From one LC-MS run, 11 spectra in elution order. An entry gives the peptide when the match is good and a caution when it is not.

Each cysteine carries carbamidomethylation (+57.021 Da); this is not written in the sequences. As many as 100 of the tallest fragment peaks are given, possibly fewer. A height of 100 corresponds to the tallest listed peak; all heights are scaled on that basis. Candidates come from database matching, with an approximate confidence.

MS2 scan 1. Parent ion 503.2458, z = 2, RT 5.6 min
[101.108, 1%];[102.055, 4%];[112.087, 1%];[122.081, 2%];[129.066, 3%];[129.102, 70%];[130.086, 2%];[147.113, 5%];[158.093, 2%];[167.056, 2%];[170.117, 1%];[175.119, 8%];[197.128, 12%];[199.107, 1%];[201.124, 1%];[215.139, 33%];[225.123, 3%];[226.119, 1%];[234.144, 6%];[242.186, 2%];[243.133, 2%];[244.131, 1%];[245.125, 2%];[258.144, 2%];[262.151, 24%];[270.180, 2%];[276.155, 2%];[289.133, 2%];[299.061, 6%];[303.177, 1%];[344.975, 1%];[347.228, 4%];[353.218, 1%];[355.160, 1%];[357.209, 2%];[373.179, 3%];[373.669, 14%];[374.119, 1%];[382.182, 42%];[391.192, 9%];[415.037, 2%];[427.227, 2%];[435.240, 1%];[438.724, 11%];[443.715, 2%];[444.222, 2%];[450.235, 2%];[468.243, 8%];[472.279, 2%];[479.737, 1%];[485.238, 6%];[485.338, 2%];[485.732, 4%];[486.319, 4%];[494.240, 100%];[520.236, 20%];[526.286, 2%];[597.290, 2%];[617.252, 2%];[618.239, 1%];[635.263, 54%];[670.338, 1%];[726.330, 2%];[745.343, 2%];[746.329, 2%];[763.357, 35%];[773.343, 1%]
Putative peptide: EIKDEESR (0.99)
Assignments: 101.108 (Imm-K), 102.055 (a1), 112.087 (Imm-R-NH3), 158.093 (y1-NH3), 175.119 (y1), 215.139 (a2), 225.123 (b2-H2O), 242.186 (internal IK), 243.133 (b2), 244.131 (internal KD), 245.125 (y2-NH3), 262.151 (y2), 353.218 (b3-H2O), 373.179 (y3-H2O), 373.669 (y6-NH3^2+), 374.119 (internal DEE), 382.182 (y6^2+), 391.192 (y3), 438.724 (y7^2+), 468.243 (b4-H2O), 494.240 (prec-H2O^2+), 520.236 (y4), 597.290 (b5-H2O), 617.252 (y5-H2O), 618.239 (y5-NH3), 635.263 (y5), 726.330 (b6-H2O), 745.343 (y6-H2O), 746.329 (y6-NH3), 763.357 (y6)

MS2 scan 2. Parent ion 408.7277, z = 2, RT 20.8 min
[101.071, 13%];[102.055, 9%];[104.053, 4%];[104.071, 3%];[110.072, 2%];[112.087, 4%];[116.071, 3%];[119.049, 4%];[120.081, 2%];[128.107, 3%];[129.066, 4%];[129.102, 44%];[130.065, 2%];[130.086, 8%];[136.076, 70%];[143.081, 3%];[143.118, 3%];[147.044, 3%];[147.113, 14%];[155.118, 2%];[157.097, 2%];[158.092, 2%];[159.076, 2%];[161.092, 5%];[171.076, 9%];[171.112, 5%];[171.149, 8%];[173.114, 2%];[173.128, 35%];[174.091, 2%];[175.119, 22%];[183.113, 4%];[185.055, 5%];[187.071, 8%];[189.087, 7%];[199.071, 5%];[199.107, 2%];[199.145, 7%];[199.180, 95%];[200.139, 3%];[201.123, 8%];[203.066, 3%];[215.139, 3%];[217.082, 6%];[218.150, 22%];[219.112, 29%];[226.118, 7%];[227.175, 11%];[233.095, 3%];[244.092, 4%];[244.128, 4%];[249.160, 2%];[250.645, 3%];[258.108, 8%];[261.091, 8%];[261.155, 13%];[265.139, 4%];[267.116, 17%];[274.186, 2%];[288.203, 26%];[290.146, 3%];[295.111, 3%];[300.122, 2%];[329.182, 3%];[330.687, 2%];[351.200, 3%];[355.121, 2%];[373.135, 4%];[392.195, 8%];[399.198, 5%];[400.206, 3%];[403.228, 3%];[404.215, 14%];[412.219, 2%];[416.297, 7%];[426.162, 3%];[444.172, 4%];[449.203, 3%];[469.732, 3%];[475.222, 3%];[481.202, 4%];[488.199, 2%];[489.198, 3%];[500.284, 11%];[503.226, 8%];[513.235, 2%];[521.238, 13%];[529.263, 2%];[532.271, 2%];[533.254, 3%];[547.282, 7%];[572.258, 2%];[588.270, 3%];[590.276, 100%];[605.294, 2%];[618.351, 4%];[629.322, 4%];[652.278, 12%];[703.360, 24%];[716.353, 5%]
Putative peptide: LIGEGEAK (0.99)
Assignments: 102.055 (Imm-E), 129.102 (y1-H2O), 130.086 (y1-NH3), 147.113 (y1), 199.180 (a2), 200.139 (y2-H2O), 201.123 (y2-NH3), 218.150 (y2), 227.175 (b2), 244.092 (internal GEG), 258.108 (internal GEA), 329.182 (y3-H2O), 373.135 (internal GEGE), 404.215 (y4), 533.254 (y5), 590.276 (y6), 703.360 (y7)

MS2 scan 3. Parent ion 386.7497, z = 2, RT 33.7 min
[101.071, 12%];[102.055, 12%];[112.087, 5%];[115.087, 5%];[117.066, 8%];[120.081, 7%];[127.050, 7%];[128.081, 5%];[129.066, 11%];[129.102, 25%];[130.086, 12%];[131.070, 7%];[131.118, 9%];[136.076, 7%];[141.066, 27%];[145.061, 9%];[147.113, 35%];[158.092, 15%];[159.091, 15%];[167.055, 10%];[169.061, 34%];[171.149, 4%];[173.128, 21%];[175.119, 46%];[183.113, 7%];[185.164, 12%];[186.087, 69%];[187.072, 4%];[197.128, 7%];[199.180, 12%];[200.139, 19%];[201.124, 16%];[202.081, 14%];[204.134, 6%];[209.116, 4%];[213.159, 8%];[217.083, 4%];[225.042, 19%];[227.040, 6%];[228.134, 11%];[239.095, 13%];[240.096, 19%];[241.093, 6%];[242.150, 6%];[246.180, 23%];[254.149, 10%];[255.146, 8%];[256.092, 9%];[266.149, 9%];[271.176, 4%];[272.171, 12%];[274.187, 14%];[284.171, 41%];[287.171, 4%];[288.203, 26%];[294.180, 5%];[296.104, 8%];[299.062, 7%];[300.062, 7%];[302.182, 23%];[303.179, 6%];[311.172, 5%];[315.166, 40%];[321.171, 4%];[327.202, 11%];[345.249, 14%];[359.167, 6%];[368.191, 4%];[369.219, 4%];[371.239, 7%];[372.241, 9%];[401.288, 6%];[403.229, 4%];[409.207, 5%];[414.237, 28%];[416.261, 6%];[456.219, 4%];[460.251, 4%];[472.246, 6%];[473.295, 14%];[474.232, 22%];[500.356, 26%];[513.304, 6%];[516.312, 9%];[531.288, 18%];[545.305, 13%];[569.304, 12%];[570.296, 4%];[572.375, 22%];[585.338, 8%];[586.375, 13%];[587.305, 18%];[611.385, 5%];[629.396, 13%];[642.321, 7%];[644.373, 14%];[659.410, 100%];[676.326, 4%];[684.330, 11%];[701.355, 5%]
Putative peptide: ISNIVVK (0.50) / LSNLVVK (0.50)
Assignments, taking the likeliest candidate: 129.102 (y1-H2O), 130.086 (y1-NH3), 147.113 (y1), 173.128 (a2), 183.113 (b2-H2O), 201.124 (b2), 246.180 (y2), 287.171 (a3), 315.166 (b3), 327.202 (internal NIV), 345.249 (y3), 414.237 (internal SNIV), 572.375 (y5), 659.410 (y6)

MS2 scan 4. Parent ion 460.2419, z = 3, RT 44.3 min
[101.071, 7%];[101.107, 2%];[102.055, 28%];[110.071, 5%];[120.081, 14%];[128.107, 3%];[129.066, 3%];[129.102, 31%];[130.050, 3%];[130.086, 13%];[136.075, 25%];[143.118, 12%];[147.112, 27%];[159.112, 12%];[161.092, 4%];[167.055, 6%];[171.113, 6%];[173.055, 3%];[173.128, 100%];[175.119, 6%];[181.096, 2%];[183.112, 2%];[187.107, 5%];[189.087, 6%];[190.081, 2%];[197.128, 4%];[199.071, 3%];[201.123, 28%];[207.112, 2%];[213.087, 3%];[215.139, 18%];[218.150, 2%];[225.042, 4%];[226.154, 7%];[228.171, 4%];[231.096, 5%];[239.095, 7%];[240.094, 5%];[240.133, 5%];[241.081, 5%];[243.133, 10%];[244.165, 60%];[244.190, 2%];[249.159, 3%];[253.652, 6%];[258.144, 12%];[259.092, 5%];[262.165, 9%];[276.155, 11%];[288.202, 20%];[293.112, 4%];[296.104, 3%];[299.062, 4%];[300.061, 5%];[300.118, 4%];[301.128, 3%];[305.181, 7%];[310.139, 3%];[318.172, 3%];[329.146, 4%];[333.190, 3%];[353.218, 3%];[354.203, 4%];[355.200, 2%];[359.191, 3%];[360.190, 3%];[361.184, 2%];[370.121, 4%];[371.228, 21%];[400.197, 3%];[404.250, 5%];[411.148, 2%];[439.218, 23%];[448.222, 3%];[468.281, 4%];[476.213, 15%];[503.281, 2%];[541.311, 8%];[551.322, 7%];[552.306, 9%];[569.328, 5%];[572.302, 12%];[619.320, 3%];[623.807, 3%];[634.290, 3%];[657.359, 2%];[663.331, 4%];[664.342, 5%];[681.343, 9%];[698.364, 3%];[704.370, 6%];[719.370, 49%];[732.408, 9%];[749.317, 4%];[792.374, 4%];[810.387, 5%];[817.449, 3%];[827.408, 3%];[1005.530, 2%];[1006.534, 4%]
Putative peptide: KELPTEEIYEK (0.99)
Assignments: 101.107 (a1), 102.055 (Imm-E), 129.102 (y1-H2O), 130.086 (y1-NH3), 136.075 (Imm-Y), 147.112 (y1), 240.133 (b2-H2O), 258.144 (b2), 276.155 (y2), 353.218 (b3-H2O), 354.203 (b3-NH3), 371.228 (b3), 439.218 (y3), 468.281 (b4), 551.322 (b5-H2O), 552.306 (y4), 569.328 (b5), 663.331 (y5-H2O), 681.343 (y5), 698.364 (b6), 792.374 (y6-H2O), 810.387 (y6), 827.408 (b7)

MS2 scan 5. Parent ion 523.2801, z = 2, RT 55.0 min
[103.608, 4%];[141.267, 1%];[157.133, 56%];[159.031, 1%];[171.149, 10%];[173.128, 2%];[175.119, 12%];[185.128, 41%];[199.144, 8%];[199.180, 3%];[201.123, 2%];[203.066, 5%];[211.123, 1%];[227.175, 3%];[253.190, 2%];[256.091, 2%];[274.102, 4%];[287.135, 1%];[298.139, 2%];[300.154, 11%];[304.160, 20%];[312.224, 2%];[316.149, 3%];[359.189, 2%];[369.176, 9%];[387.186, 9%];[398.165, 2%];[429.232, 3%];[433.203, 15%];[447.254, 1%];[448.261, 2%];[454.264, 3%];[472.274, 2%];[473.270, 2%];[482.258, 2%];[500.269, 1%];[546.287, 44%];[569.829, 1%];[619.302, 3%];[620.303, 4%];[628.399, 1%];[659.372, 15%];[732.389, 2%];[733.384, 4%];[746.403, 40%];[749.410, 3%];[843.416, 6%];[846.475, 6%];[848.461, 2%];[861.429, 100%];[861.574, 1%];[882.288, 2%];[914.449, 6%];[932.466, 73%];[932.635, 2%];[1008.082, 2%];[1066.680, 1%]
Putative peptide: IADSILEER (0.99)
Assignments: 157.133 (a2), 173.128 (internal SI-CO), 175.119 (y1), 185.128 (b2), 199.180 (internal IL-CO), 201.123 (internal SI), 203.066 (internal DS), 227.175 (internal IL), 256.091 (internal ADS-H2O), 274.102 (internal ADS), 287.135 (y2-NH3), 298.139 (internal DSI-H2O), 300.154 (b3), 304.160 (y2), 316.149 (internal DSI), 359.189 (a4), 369.176 (b4-H2O), 387.186 (b4), 429.232 (internal DSIL), 433.203 (y3), 472.274 (a5), 482.258 (b5-H2O), 500.269 (b5), 546.287 (y4), 659.372 (y5), 746.403 (y6), 843.416 (y7-H2O), 861.429 (y7), 914.449 (y8-H2O), 932.466 (y8)

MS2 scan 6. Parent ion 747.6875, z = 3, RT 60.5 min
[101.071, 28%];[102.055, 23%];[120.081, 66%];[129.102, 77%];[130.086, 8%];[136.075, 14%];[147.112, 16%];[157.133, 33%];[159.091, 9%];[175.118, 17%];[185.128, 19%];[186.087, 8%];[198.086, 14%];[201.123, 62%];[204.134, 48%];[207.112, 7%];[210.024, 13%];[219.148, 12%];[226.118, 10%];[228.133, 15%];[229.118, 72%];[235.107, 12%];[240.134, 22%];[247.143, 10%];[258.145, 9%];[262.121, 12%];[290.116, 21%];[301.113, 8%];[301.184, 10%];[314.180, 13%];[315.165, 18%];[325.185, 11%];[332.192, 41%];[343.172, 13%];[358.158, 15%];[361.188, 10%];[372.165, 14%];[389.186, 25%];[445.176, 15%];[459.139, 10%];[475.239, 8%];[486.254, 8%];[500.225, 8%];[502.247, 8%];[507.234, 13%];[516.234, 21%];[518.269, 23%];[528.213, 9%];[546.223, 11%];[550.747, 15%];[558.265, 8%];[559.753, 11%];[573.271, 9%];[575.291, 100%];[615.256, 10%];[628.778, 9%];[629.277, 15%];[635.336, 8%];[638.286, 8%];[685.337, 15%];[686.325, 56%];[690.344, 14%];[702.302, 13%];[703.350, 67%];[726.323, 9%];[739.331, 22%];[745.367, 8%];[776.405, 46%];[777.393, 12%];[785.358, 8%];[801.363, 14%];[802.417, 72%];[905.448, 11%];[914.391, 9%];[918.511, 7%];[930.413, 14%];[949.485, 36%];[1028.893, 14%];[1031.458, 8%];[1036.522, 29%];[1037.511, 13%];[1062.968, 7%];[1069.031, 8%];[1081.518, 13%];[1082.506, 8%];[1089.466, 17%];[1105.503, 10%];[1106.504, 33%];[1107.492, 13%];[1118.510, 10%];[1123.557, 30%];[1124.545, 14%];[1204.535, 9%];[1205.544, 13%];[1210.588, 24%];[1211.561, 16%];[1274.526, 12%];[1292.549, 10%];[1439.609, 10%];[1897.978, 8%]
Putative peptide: VEEKPAM(+15.99)ETSSSFVQGWQGK (0.99)
Assignments: 101.071 (Imm-Q), 102.055 (Imm-E), 120.081 (Imm-F), 129.102 (y1-H2O), 130.086 (y1-NH3), 147.112 (y1), 159.091 (Imm-W), 186.087 (internal QG), 201.123 (a2), 204.134 (y2), 207.112 (internal SF-CO), 219.148 (internal FV-CO), 228.133 (internal VQ), 229.118 (b2), 235.107 (internal SF), 240.134 (internal EK-H2O), 247.143 (internal FV), 258.145 (internal EK), 314.180 (y3-H2O), 315.165 (y3-NH3), 332.192 (y3), 358.158 (b3), 372.165 (internal QGW), 445.176 (internal PAM(+15.99)E), 486.254 (b4), 500.225 (internal QGWQ), 507.234 (b9-H2O^2+), 516.234 (b9^2+), 518.269 (y4), 546.223 (internal PAM(+15.99)ET), 550.747 (b10-H2O^2+), 558.265 (y5-NH3), 559.753 (b10^2+), 575.291 (y5), 686.325 (y6-NH3), 703.350 (y6), 785.358 (y14-H2O^2+), 802.417 (y7), 930.413 (b8), 949.485 (y8), 1031.458 (b9), 1036.522 (y9), 1062.968 (y19-NH3^2+), 1118.510 (b10), 1123.557 (y10), 1205.544 (b11), 1210.588 (y11), 1292.549 (b12), 1439.609 (b13)

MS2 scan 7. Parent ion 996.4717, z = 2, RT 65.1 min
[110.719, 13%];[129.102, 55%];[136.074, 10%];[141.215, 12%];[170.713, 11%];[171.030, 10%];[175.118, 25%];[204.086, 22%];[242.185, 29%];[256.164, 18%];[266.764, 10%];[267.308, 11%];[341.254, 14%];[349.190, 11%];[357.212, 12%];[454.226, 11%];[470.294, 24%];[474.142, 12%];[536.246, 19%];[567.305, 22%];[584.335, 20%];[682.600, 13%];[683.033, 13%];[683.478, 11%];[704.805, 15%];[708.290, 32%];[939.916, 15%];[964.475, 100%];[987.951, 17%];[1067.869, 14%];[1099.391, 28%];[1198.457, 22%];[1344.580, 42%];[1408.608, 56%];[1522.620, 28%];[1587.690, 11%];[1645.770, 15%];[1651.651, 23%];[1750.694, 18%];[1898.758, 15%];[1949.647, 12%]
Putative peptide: IKVENPIVEM(+15.99)DGDEMTR (0.99)
Assignments: 175.118 (y1), 242.185 (b2), 341.254 (b3), 357.212 (internal KVE), 454.226 (internal ENPI), 470.294 (b4), 536.246 (y4), 567.305 (b5-NH3), 584.335 (b5), 704.805 (y12^2+), 708.290 (y6), 939.916 (y16^2+), 987.951 (prec-NH3^2+), 1099.391 (y9), 1198.457 (y10), 1408.608 (y12), 1522.620 (y13), 1587.690 (y14-CH4SO), 1651.651 (y14)

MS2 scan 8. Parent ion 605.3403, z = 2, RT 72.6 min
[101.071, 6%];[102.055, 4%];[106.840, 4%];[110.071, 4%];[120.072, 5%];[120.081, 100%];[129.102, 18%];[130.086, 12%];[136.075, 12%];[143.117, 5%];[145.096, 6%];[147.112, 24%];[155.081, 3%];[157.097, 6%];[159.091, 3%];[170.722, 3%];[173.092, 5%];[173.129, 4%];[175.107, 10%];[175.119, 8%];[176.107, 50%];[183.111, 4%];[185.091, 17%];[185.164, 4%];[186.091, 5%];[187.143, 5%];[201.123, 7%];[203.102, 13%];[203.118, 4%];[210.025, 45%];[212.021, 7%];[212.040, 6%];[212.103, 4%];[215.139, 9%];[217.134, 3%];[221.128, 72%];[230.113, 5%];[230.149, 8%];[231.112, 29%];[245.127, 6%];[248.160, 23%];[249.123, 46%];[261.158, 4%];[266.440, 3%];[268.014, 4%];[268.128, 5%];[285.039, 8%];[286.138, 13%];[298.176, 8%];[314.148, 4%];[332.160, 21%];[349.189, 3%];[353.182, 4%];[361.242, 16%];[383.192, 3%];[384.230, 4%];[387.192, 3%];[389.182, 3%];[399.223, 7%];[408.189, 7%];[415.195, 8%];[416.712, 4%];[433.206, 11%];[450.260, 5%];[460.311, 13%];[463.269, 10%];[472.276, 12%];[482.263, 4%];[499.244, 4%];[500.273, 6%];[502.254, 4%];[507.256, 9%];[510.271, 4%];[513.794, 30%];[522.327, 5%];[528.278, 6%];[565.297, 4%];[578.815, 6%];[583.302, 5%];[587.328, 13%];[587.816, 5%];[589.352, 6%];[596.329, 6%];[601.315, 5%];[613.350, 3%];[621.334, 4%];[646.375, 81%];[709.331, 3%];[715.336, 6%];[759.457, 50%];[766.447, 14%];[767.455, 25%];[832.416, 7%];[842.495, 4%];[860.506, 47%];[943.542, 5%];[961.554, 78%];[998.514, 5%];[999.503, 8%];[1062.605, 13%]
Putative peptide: FTTTLGEVITK (0.99)
Assignments: 102.055 (Imm-E), 120.081 (Imm-F), 129.102 (y1-H2O), 130.086 (y1-NH3), 147.112 (y1), 175.107 (internal TT-CO), 185.091 (internal TT-H2O), 187.143 (internal TL-CO), 203.102 (internal TT), 215.139 (internal TL), 221.128 (a2), 230.149 (y2-H2O), 231.112 (b2-H2O), 248.160 (y2), 249.123 (b2), 268.128 (internal GEV-H2O), 286.138 (internal GEV), 332.160 (b3-H2O), 361.242 (y3), 399.223 (internal LGEV), 433.206 (b4-H2O), 460.311 (y4), 472.276 (y9-H2O^2+), 589.352 (y5), 596.329 (prec-H2O^2+), 646.375 (y6), 759.457 (y7), 842.495 (y8-H2O), 860.506 (y8), 943.542 (y9-H2O), 961.554 (y9), 1062.605 (y10)

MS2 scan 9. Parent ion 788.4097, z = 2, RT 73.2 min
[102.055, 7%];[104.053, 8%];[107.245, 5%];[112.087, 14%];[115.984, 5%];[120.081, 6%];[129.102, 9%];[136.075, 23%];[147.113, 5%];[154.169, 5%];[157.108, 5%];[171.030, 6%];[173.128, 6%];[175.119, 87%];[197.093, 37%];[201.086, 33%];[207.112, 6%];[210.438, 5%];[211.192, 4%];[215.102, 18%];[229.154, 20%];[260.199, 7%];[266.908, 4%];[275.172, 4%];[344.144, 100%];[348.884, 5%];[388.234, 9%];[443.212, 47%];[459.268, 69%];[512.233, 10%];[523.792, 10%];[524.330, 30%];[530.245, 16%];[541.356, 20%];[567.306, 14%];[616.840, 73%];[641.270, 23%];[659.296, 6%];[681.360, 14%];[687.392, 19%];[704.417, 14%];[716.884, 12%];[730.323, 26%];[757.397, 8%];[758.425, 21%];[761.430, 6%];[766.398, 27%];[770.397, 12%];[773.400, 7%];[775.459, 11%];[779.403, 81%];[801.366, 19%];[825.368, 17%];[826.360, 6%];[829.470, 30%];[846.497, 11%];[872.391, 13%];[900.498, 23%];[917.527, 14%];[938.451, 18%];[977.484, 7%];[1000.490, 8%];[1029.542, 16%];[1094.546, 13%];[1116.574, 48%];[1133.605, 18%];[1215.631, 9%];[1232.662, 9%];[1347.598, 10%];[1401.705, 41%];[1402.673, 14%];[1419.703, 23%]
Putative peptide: (+42.01)-TAEVSEAAAYPLRR (0.99)
Assignments: 102.055 (Imm-E), 112.087 (Imm-R-NH3), 136.075 (Imm-Y), 157.108 (y1-H2O), 175.119 (y1), 197.093 (b2-H2O), 201.086 (internal AE), 215.102 (b2), 344.144 (b3), 443.212 (b4), 459.268 (y8^2+), 512.233 (b5-H2O), 523.792 (y9^2+), 524.330 (y4-NH3), 530.245 (b5), 541.356 (y4), 567.306 (y10^2+), 616.840 (y11^2+), 641.270 (b6-H2O), 659.296 (b6), 681.360 (y12^2+), 687.392 (y5-NH3), 704.417 (y5), 716.884 (y13^2+), 730.323 (b7), 758.425 (y6-NH3), 775.459 (y6), 779.403 (prec-H2O^2+), 801.366 (b8), 829.470 (y7-NH3), 846.497 (y7), 872.391 (b9), 900.498 (y8-NH3), 917.527 (y8), 1029.542 (y9-NH3), 1116.574 (y10-NH3), 1133.605 (y10), 1215.631 (y11-NH3), 1232.662 (y11), 1401.705 (b13)

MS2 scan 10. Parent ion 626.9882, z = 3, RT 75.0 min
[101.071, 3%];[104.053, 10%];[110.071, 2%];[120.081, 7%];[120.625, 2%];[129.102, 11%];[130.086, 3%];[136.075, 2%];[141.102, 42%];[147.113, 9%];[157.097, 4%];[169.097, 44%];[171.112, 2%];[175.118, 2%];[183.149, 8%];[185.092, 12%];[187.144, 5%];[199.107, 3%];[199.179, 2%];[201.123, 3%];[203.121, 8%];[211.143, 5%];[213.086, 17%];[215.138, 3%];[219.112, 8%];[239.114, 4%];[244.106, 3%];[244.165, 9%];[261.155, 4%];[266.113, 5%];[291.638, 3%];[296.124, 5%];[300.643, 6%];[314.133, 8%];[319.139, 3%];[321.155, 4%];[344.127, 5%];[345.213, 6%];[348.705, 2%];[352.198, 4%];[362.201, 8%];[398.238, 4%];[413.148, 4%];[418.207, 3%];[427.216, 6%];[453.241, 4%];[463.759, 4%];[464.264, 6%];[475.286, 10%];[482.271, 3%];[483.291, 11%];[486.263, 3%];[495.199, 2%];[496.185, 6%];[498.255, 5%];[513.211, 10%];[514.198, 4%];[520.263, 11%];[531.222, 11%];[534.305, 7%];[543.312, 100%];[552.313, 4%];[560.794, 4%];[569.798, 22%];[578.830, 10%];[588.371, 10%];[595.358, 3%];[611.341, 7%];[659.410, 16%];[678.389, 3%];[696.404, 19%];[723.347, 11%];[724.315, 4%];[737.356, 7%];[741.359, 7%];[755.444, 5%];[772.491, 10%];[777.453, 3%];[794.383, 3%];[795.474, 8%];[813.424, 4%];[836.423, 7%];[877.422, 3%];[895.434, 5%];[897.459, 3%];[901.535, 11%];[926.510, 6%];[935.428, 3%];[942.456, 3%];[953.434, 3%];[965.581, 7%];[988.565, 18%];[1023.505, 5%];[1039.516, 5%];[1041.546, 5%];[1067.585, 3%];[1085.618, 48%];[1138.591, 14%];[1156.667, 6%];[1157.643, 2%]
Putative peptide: QGPM(+15.99)TPLPDMVTIHTPK (0.99)
Assignments: 101.071 (a1), 104.053 (Imm-M), 110.071 (Imm-H), 129.102 (y1-H2O), 130.086 (y1-NH3), 147.113 (y1), 244.165 (y2), 266.113 (b3-NH3), 344.127 (internal PDM), 345.213 (y3), 348.705 (y6^2+), 352.198 (internal TIH), 398.238 (y7^2+), 413.148 (b4-NH3), 453.241 (internal TIHT), 463.759 (y8^2+), 464.264 (y4-H2O), 482.271 (y4), 513.211 (b5-H2O), 514.198 (b5-NH3), 531.222 (b5), 560.794 (y10-H2O^2+), 569.798 (y10^2+), 595.358 (y5), 678.389 (y6-H2O), 696.404 (y6), 723.347 (b7-H2O), 741.359 (b7), 777.453 (y7-H2O), 795.474 (y7), 926.510 (y8), 935.428 (b9-H2O), 953.434 (b9), 1041.546 (y9), 1138.591 (y10)
Looks chimeric with: GFNVVYDINGR [z=2] - 175.118 (y1), 319.139 (b3), 418.207 (b4), 737.356 (y6), 836.423 (y7)

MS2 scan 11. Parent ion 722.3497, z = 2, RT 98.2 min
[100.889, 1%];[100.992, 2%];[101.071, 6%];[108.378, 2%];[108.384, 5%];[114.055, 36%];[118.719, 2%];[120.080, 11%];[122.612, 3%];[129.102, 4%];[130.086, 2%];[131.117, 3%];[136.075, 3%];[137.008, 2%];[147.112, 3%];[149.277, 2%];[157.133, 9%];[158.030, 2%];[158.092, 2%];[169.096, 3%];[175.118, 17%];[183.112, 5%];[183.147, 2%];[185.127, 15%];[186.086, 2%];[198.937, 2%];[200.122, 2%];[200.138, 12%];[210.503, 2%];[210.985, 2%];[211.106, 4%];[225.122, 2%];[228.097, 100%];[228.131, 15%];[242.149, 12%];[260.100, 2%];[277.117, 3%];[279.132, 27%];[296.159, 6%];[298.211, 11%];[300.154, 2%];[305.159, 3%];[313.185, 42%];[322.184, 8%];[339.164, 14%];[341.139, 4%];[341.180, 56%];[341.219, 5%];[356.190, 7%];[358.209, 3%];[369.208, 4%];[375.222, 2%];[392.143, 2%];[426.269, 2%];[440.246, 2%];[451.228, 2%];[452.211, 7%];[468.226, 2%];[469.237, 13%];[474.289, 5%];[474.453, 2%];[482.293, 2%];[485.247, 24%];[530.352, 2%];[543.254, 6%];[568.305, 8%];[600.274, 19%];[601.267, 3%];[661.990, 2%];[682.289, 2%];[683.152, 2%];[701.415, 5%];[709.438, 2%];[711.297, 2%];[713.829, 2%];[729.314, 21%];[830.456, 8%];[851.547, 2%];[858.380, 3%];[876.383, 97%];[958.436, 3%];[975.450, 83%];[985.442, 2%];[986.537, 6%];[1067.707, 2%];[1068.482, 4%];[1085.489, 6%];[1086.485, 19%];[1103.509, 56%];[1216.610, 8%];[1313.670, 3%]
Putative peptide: (+42.01)-ANLQVFEDYFR (0.99)
Assignments: 101.071 (Imm-Q), 114.055 (b1), 120.080 (Imm-F), 136.075 (Imm-Y), 158.092 (y1-NH3), 175.118 (y1), 200.138 (internal NL-CO), 228.097 (b2), 228.131 (internal NL), 242.149 (internal LQ), 277.117 (internal FE), 305.159 (y2-NH3), 313.185 (a3), 322.184 (y2), 341.180 (b3), 356.190 (internal NLQ), 392.143 (internal FED), 451.228 (b4-H2O), 452.211 (b4-NH3), 468.226 (y3-NH3), 469.237 (b4), 485.247 (y3), 543.254 (y8-H2O^2+), 568.305 (b5), 600.274 (y4), 713.829 (prec-NH3^2+), 729.314 (y5), 858.380 (y6-H2O), 876.383 (y6), 975.450 (y7), 1085.489 (y8-H2O), 1086.485 (y8-NH3), 1103.509 (y8)
Looks chimeric with: ALLAPASLIAANAGVEGAVVVEK [z=3] - 147.112 (y1), 185.127 (b2), 298.211 (b3), 375.222 (y3), 474.289 (y4), 701.415 (y7), 830.456 (y8)

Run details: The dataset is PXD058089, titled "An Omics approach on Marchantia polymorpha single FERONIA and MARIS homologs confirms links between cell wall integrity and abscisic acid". The biological source of the sample is Marchantia polymorpha. Sample details: run type: fraction series; material: thallus with rhizoids; pooled conditions: Tak-1, Tak-2, Mpfer-1, Mpmri-1; extract: strong cation exchange fractionation; fraction: SCX fraction 6. Digestion protease: trypsin. Instrument and fragmentation method: Q Exactive Plus, HCD.